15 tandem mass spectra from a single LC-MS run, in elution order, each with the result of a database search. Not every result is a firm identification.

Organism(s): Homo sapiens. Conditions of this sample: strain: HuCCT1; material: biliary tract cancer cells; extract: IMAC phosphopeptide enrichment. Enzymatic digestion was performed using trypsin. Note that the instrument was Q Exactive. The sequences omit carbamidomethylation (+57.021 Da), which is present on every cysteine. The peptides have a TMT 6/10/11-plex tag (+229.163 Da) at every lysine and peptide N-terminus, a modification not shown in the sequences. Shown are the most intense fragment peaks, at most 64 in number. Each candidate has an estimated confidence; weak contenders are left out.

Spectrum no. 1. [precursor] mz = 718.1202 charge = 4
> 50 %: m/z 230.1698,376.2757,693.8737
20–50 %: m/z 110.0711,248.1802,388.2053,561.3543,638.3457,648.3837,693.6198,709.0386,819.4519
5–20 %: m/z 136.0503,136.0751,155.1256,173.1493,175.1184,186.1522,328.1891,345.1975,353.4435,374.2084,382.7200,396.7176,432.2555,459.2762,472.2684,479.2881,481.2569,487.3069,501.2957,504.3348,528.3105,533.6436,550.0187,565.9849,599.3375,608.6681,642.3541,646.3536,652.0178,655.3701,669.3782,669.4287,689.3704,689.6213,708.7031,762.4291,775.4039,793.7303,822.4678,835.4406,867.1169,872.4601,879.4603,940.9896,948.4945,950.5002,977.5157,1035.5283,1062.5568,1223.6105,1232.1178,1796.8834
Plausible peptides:
* DRPGHVSQKYS[Phospho]QEGNSGQK (prob. 0.50)
* DRPGHVS[Phospho]QKYSQEGNSGQK (prob. 0.45)
Localization is not certain.
Source protein: RNA-binding protein 12B (RBM12B, Q8IXT5)
Organism: Homo sapiens
What each peak is, taking the likeliest candidate: 110.07 [immonium H], 136.08 [immonium Y], 230.17 [cleaved tag], 328.19 [b(4)^2+], 345.20 [b(1)], 376.28 [y(1)], 388.21 [b(5)-17^2+], 396.72 [b(5)^2+], 481.26 [b(7)-17^2+], 487.31 [y(2)-17], 501.30 [b(2)], 504.33 [y(2)], 561.35 [y(3)], 638.35 [b(4)-17], 648.38 [y(4)], 655.37 [b(4)], 693.62 [precursor-98^4+], 693.87 [precursor-98^4+ 13C], 762.43 [y(5)], 775.40 [b(5)-17], 819.45 [y(6)], 940.99 [y(13)-98^2+], 948.49 [y(7)], 1062.56 [b(15)-98^2+]

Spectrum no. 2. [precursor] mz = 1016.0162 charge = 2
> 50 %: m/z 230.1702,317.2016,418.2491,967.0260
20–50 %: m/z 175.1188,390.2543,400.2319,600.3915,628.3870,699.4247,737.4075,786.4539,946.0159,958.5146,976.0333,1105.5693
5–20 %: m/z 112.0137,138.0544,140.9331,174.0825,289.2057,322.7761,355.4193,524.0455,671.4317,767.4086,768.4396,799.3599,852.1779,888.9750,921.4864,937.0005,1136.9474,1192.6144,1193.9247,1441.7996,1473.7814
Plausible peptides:
* STPLASPSPSPGRS[Phospho]PQR (prob. 0.80)
* STPLASPS[Phospho]PSPGRSPQR (prob. 0.05)
Localization is not certain.
Source protein: Protein ELYS (AHCTF1, Q8WYP5)
Organism: Homo sapiens
What each peak is, taking the likeliest candidate: 175.12 [y(1)], 230.17 [cleaved tag], 289.21 [a(1)], 317.20 [b(1)], 390.25 [a(2)], 400.23 [y(3)], 418.25 [b(2)], 600.39 [a(4)], 628.39 [b(4)], 671.43 [a(5)], 699.42 [b(5)], 767.41 [b(14)-98^2+], 768.44 [b(6)-18], 786.45 [b(6)], 967.03 [precursor-98^2+]

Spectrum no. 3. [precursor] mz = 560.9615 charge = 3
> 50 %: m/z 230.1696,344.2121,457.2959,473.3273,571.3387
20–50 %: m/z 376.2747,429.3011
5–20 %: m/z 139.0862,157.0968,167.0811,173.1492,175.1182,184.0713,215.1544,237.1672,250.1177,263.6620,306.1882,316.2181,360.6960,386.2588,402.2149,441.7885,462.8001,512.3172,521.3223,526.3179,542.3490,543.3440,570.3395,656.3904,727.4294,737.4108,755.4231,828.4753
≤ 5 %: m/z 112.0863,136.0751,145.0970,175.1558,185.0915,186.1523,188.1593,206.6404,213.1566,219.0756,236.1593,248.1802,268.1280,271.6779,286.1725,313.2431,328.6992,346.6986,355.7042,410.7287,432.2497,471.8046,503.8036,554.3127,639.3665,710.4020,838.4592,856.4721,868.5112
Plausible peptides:
* NINPSTANS[Phospho]PK (prob. 0.99)
Cleavages seen: 7 of 10
Source protein: Transcriptional coactivator YAP1 (YAP1, P46937)
Organism: Homo sapiens
Stretches of unproven order: P4-S5, A7-S9
What each peak is: 157.10 [int. PS-28], 167.08 [int. PS-18], 185.09 [int. PS], 230.17 [cleaved tag], 237.17 [y(2)^2+], 271.68 [y(3)-98^2+], 316.22 [a(1)], 328.70 [y(4)-98^2+], 344.21 [b(1)], 376.27 [y(1)], 429.30 [a(2)], 457.30 [b(2)], 473.33 [y(2)], 542.35 [y(3)-98], 543.34 [a(3)], 554.31 [b(3)-17], 571.34 [b(3)], 656.39 [y(4)-98], 727.43 [y(5)-98], 737.41 [b(5)-18], 755.42 [b(5)], 828.48 [y(6)-98], 838.46 [b(6)-18], 856.47 [b(6)]

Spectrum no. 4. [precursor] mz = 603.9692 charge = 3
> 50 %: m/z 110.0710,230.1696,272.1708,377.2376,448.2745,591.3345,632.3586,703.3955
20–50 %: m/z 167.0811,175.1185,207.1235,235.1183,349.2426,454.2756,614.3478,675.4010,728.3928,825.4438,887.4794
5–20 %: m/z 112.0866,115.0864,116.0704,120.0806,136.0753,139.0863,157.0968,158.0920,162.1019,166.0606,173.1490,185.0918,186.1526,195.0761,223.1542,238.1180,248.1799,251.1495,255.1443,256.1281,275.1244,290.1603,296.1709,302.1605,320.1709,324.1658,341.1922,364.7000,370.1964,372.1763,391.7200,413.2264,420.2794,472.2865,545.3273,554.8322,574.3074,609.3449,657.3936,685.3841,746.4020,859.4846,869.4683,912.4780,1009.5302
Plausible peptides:
* FAPSAPSPHHIS[Phospho]PR (prob. 0.99)
Cleavages seen: 8 of 13
Source protein: Zinc finger protein GLIS3 (GLIS3, Q8NEA6)
Organism: Homo sapiens
Stretches of unproven order: P6-S7, P8-S12
What each peak is: 110.07 [immonium H], 112.09 [immonium R-17], 120.08 [immonium F], 157.10 [int. PS-28], 158.09 [y(1)-17], 167.08 [int. PS-18], 175.12 [y(1)], 185.09 [int. PS], 207.12 [int. PH-28], 223.15 [int. HI-28], 230.17 [cleaved tag], 235.12 [int. PH], 238.12 [int. APS-18], 251.15 [int. HI], 255.14 [y(2)-17], 256.13 [int. APS], 272.17 [y(2)], 275.12 [int. HH], 296.17 [y(5)-98^2+], 341.19 [y(3)-98], 349.24 [a(1)], 364.70 [y(6)-98^2+], 372.18 [int. PHH], 377.24 [b(1)], 413.23 [y(7)-98^2+], 420.28 [a(2)], 448.27 [b(2)], 454.28 [y(4)-98], 545.33 [b(3)], 591.33 [y(5)-98], 614.35 [b(4)-18], 632.36 [b(4)], 675.40 [a(5)], 685.38 [b(5)-18], 703.40 [b(5)], 728.39 [y(6)-98], 825.44 [y(7)-98], 859.48 [a(7)], 869.47 [b(7)-18], 887.48 [b(7)], 912.48 [y(8)-98], 1009.53 [y(9)-98]

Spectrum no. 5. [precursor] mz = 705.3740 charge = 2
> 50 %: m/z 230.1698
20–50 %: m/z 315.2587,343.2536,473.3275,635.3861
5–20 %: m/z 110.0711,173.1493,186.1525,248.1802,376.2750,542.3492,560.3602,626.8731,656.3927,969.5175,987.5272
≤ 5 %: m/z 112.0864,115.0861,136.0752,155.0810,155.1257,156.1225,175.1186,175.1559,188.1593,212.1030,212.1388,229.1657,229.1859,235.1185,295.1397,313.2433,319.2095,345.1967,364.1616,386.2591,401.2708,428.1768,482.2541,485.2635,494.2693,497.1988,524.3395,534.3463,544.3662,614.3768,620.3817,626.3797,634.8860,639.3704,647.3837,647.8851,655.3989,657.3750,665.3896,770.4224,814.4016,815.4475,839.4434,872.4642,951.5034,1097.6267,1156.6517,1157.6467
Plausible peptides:
* IPGGTDS[Phospho]PK (prob. 0.99)
Cleavages seen: 5 of 8
Source protein: AP-4 complex accessory subunit Tepsin (TEPSIN, Q96N21)
Organism: Homo sapiens
Stretches of unproven order: P2-T5
What each peak is: 212.10 [int. PGG], 230.17 [cleaved tag], 315.26 [a(1)], 343.25 [b(1)], 376.28 [y(1)], 428.18 [int. PGGTD], 473.33 [y(2)], 485.26 [y(8)-98^2+], 542.35 [y(3)-98], 655.40 [b(5)], 656.39 [precursor-98^2+], 657.38 [y(4)-98], 770.42 [b(6)], 815.45 [y(6)-98], 839.44 [b(7)-98], 872.46 [y(7)-98], 969.52 [y(8)-98]

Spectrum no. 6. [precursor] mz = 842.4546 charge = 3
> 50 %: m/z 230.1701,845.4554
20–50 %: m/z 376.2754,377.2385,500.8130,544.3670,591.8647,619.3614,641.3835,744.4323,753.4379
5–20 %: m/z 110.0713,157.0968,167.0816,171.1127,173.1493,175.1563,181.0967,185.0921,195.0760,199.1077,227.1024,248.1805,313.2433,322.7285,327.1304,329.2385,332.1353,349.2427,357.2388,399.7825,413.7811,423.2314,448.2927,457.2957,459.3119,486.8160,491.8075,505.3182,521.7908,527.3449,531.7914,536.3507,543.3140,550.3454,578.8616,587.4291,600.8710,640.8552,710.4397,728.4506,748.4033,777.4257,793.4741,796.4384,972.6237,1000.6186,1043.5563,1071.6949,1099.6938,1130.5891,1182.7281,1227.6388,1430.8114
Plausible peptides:
* KGS[Phospho]LSSVTPSPTPENEK (prob. 0.98)
Cleavages seen: 10 of 16
Source protein: Amyloid beta precursor protein binding family B member 2 (APBB2, Q92870)
Organism: Homo sapiens
Stretches of unproven order: S3-T8, P11-T12
What each peak is: 230.17 [cleaved tag], 322.73 [b(2)^2+], 357.24 [b(3)-98^2+], 376.28 [y(1)], 413.78 [b(4)-98^2+], 423.23 [y(5)^2+], 457.30 [b(5)-98^2+], 500.81 [b(6)-98^2+], 505.32 [y(2)], 550.35 [b(7)-98^2+], 587.43 [b(1)], 600.87 [b(8)-98^2+], 619.36 [y(3)], 640.86 [b(8)-18^2+], 748.40 [y(4)], 845.46 [y(5)], 1000.62 [b(6)-98], 1043.56 [y(7)], 1099.69 [b(7)-98], 1130.59 [y(8)], 1227.64 [y(9)]

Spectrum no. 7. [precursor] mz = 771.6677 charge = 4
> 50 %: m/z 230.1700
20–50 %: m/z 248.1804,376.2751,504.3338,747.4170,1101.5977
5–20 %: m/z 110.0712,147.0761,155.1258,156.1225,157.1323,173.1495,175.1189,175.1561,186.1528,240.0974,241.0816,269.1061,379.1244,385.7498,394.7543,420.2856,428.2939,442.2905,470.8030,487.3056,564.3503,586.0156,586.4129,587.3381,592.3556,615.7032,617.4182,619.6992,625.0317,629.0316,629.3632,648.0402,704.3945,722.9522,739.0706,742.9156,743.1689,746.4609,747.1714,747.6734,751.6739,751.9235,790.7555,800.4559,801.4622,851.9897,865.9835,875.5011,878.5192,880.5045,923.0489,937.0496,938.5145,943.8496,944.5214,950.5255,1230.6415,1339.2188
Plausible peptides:
* GKGS[Phospho]LGSQGAKDEPEEELQK (prob. 0.98)
Cleavages seen: 7 of 19
Source protein: Treacle protein (TCOF1, Q13428)
Organism: Homo sapiens
Stretches of unproven order: G1-D12, P14-E15
What each peak is: 230.17 [cleaved tag], 376.28 [y(1)], 385.75 [b(4)-98^2+], 442.29 [b(5)-98^2+], 470.80 [b(6)-98^2+], 487.31 [y(2)-17], 504.33 [y(2)], 617.42 [y(3)], 746.46 [y(4)], 747.17 [precursor-98^4+], 747.42 [precursor-98^4+ 13C], 747.67 [precursor-98^4+ 13C2], 875.50 [y(5)], 878.52 [b(12)-98^2+], 1101.60 [y(7)], 1230.64 [y(8)]

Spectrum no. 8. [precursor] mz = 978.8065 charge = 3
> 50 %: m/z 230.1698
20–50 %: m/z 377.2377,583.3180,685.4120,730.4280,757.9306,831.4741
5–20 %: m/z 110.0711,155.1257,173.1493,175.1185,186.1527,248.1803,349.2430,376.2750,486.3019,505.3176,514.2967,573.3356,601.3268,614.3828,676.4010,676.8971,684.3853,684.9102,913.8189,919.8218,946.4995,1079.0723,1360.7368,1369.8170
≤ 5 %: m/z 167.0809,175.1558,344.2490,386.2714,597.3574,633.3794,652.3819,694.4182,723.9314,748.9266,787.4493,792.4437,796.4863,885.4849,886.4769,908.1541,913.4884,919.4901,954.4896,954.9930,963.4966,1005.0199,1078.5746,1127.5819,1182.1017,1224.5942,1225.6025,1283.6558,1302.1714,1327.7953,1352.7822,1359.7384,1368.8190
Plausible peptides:
* FHS[Phospho]PSTTWS[Phospho]PNKDTPQEK (prob. 0.45)
* FHSPS[Phospho]TTWS[Phospho]PNKDTPQEK (prob. 0.25)
* FHSPST[Phospho]TWS[Phospho]PNKDTPQEK (prob. 0.15)
* FHSPSTT[Phospho]WS[Phospho]PNKDTPQEK (prob. 0.10)
Localization is not certain.
Source protein: Protein SCAF11 (SCAF11, Q99590)
Organism: Homo sapiens
What each peak is, taking the likeliest candidate: 110.07 [immonium H], 230.17 [cleaved tag], 349.24 [a(1)], 376.28 [y(1)], 377.24 [b(1)], 486.30 [a(2)], 505.32 [y(2)], 514.30 [b(2)], 583.32 [b(3)-98], 633.38 [y(3)], 652.38 [y(7)^2+], 684.39 [int. PNKD], 730.43 [y(4)], 748.93 [y(9)-18^2+], 757.93 [y(9)^2+], 792.44 [y(10)-98^2+], 831.47 [y(5)], 885.48 [y(11)-98^2+], 946.50 [y(6)], 1078.57 [y(15)-98^2+], 1079.07 [y(15)-98^2+ 13C]

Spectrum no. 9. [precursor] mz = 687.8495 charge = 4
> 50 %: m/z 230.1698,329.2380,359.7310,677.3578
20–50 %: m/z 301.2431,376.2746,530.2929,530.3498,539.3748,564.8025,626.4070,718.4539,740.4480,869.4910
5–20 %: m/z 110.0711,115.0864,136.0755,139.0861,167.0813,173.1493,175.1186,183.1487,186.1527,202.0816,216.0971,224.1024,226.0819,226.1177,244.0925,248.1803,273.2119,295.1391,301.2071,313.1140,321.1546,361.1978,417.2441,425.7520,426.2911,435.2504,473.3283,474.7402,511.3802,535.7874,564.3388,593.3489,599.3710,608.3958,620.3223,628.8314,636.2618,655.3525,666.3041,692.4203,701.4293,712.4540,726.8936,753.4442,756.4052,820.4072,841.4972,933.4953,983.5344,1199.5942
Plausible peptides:
* VPLSNENSQVPQS[Phospho]PEDWRK (prob. 0.99)
Cleavages seen: 11 of 18
Source protein: Abnormal spindle-like microcephaly-associated protein (ASPM, Q8IZT6)
Organism: Homo sapiens
Stretches of unproven order: S8-S13, P14-E15, W17-R18
What each peak is: 202.08 [int. SN], 216.10 [int. SQ], 226.08 [int. NE-18], 226.12 [int. PQ], 230.17 [cleaved tag], 244.09 [int. NE], 301.24 [a(1)], 329.24 [b(1)], 359.73 [y(3)^2+], 376.27 [y(1)], 417.24 [y(4)^2+], 426.29 [b(2)], 511.38 [a(3)], 530.29 [y(6)^2+], 539.37 [b(3)], 564.80 [y(7)-98^2+], 608.40 [b(4)-18], 626.41 [b(4)], 628.83 [y(8)-98^2+], 677.36 [y(9)-98^2+], 701.43 [y(3)-17], 712.45 [a(5)], 718.45 [y(3)], 726.89 [y(10)-98^2+], 740.45 [b(5)], 841.50 [a(6)], 869.49 [b(6)], 983.53 [b(7)]

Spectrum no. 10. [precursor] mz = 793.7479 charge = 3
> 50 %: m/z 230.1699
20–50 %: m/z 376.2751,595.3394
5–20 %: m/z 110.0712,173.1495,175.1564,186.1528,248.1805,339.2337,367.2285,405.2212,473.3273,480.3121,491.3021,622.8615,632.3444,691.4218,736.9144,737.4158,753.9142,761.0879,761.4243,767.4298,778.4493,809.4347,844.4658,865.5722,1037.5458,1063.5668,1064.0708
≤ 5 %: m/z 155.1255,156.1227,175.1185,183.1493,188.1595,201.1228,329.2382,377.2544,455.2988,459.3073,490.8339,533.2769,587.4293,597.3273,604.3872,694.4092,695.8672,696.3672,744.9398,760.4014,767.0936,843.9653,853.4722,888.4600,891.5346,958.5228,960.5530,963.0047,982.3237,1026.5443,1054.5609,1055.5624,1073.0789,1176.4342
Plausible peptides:
* HLDVDLDRQS[Phospho]LSSIDK (prob. 0.99)
Cleavages seen: 13 of 15
Source protein: Brefeldin A-inhibited guanine nucleotide-exchange protein 2 (ARFGEF2, Q9Y6D5)
Organism: Homo sapiens
Stretches of unproven order: L6-D7, Q9-S10
What each peak is: 110.07 [immonium H], 201.12 [int. LS], 230.17 [cleaved tag], 339.23 [a(1)], 367.23 [b(1)], 376.28 [y(1)], 405.22 [b(5)^2+], 480.31 [b(2)], 491.30 [y(2)], 595.34 [b(3)], 597.33 [b(8)^2+], 604.39 [y(3)], 622.86 [y(9)-98^2+], 691.42 [y(4)], 694.41 [b(4)], 695.87 [b(10)-98^2+], 696.37 [b(10)-98^2+ 13C], 736.91 [y(11)-98^2+], 737.42 [y(11)-98^2+ 13C], 761.09 [precursor-98^3+], 761.42 [y(5)-17], 778.45 [y(5)], 809.43 [b(5)], 843.97 [y(13)-98^2+], 844.47 [y(13)-98^2+ 13C], 891.53 [y(6)], 960.55 [y(7)-98], 1037.55 [b(7)]

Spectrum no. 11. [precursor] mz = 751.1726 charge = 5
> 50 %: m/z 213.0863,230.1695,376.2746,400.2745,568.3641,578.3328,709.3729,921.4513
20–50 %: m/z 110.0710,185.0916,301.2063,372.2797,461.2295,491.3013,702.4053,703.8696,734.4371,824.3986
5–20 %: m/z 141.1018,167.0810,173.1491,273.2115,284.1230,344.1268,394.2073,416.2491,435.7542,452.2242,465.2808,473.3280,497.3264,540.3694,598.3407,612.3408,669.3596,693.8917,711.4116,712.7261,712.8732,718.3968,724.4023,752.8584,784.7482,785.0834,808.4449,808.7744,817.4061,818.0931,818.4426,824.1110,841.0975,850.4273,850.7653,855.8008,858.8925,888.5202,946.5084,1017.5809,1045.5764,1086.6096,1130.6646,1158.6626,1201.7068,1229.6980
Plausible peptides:
* AVPAPS[Phospho]PGPTHNS[Phospho]PELGRPPAAGVLAPDMSDK (prob. 0.98)
Cleavages seen: 10 of 31
Source protein: Protein FAM83H (FAM83H, Q6ZRV2)
Organism: Homo sapiens
Stretches of unproven order: P5-A26
What each peak is: 110.07 [immonium H], 185.09 [int. PD-28], 213.09 [int. PD], 230.17 [cleaved tag], 273.21 [a(1)], 284.12 [int. APD], 301.21 [b(1)], 344.13 [int. PDM], 372.28 [a(2)], 376.27 [y(1)], 394.21 [int. PPAAG], 400.27 [b(2)], 452.22 [y(6)-18^2+], 461.23 [y(6)^2+], 491.30 [y(2)], 497.33 [b(3)], 540.37 [a(4)], 568.36 [b(4)], 578.33 [y(3)], 612.34 [b(11)-98^2+], 669.36 [b(12)-98^2+], 709.37 [y(4)], 734.44 [b(6)-98], 752.86 [b(13)-98^2+], 824.40 [y(5)], 921.45 [y(6)], 1086.61 [b(10)-98]

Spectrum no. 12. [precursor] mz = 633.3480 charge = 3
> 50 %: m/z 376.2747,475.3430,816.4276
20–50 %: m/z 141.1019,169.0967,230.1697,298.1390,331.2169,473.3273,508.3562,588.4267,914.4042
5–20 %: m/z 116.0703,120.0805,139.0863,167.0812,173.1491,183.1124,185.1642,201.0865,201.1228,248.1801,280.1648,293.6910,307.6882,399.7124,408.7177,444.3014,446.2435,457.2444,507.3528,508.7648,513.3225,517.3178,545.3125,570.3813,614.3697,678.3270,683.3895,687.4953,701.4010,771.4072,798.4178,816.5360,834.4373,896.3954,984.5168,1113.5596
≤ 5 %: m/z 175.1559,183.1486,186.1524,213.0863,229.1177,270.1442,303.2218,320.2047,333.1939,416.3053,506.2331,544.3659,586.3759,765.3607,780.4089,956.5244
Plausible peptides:
* TIS[Phospho]TSDPAEVLVK (prob. 0.85)
* TIST[Phospho]SDPAEVLVK (prob. 0.10)
Localization is not certain.
Cleavages seen: 8 of 12
Source protein: Protein LYRIC (MTDH, Q86UE4)
Organism: Homo sapiens
Stretches of unproven order: S3-D6, P7-A8
What each peak is, taking the likeliest candidate: 141.10 [int. PA-28], 169.10 [int. PA], 201.09 [int. AE], 201.12 [int. EV-28], 213.09 [int. DP], 229.12 [int. EV], 230.17 [cleaved tag], 298.14 [int. PAE], 303.22 [a(1)], 331.22 [b(1)], 376.27 [y(1)], 416.31 [a(2)], 444.30 [b(2)], 475.34 [y(2)], 513.32 [b(3)-98], 588.43 [y(3)], 614.37 [b(4)-98], 687.50 [y(4)], 701.40 [b(5)-98], 816.43 [b(6)-98], 816.54 [y(5)], 896.40 [b(6)-18], 914.40 [b(6)], 984.52 [b(8)-98], 1113.56 [b(9)-98]

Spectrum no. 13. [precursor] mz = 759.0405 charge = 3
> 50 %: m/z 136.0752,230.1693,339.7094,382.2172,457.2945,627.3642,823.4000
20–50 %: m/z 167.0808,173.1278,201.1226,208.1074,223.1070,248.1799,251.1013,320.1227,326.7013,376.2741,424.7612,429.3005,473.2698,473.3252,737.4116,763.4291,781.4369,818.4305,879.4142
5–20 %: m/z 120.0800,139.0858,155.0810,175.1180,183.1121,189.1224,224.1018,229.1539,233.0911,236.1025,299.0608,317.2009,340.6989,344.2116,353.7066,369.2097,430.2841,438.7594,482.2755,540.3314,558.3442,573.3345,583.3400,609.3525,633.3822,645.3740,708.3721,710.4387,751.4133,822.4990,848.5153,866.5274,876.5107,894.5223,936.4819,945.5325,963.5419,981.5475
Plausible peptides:
* SIYDDISS[Phospho]PGLGSTPLTSR (prob. 0.65)
* SIYDDIS[Phospho]SPGLGSTPLTSR (prob. 0.25)
Localization is not certain.
Source protein: Nucleoporin NUP35 (NUP35, Q8NFH5)
Organism: Homo sapiens
What each peak is, taking the likeliest candidate: 136.08 [immonium Y], 175.12 [y(1)], 230.17 [cleaved tag], 317.20 [b(1)], 430.28 [b(2)], 573.33 [y(5)], 708.37 [b(4)], 818.43 [y(8)], 823.40 [b(5)], 936.48 [b(6)]

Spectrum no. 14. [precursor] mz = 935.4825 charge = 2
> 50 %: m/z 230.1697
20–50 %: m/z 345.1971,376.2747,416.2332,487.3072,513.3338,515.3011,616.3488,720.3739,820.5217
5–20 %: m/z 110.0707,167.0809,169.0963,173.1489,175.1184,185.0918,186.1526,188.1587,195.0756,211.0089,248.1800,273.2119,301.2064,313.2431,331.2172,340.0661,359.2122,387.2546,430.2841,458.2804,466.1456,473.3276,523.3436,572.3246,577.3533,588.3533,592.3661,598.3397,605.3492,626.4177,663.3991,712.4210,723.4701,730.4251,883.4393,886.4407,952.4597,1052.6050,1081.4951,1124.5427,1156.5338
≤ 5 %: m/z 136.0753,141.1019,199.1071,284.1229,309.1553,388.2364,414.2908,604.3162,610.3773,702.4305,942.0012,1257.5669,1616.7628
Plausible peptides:
* DLFDYS[Phospho]PPLHK (prob. 0.99)
Cleavages seen: 10 of 10
Source protein: Bcl-2-associated transcription factor 1 (BCLAF1, Q9NYF8)
Organism: Homo sapiens
Stretches of unproven order: none
What each peak is: 110.07 [immonium H], 136.08 [immonium Y], 230.17 [cleaved tag], 345.20 [b(1)], 376.27 [y(1)], 430.28 [a(2)], 458.28 [b(2)], 513.33 [y(2)], 577.35 [a(3)], 605.35 [b(3)], 626.42 [y(3)], 720.37 [b(4)], 723.47 [y(4)], 820.52 [y(5)], 883.44 [b(5)], 952.46 [b(6)-98], 1052.61 [y(7)-98]

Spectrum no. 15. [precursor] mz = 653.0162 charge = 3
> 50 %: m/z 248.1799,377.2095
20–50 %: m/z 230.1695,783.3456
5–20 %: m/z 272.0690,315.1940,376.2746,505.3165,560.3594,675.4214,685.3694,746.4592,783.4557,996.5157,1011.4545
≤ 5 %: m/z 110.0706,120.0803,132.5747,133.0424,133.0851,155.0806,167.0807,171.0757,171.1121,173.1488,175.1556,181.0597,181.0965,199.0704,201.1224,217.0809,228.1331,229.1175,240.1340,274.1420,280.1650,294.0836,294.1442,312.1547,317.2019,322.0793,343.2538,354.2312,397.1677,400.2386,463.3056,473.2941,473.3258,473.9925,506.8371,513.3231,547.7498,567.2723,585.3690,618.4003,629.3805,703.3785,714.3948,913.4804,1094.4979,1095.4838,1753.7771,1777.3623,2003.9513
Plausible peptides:
* ST[Phospho]LGDLDTVAGLEK (prob. 0.90)
* S[Phospho]TLGDLDTVAGLEK (prob. 0.10)
Localization is not certain.
Cleavages seen: 8 of 13
Source protein: Myomegalin (PDE4DIP, Q5VU43)
Organism: Homo sapiens
Stretches of unproven order: T2-D5, L6-D7, T8-V9
What each peak is, taking the likeliest candidate: 228.13 [int. VAG], 230.17 [cleaved tag], 317.20 [b(1)], 376.27 [y(1)], 400.24 [b(2)-98], 505.32 [y(2)], 513.32 [b(3)-98], 618.40 [y(3)], 675.42 [y(4)], 685.37 [b(5)-98], 746.46 [y(5)], 783.35 [b(5)], 913.48 [b(7)-98], 1011.45 [b(7)], 1094.50 [b(8)-18]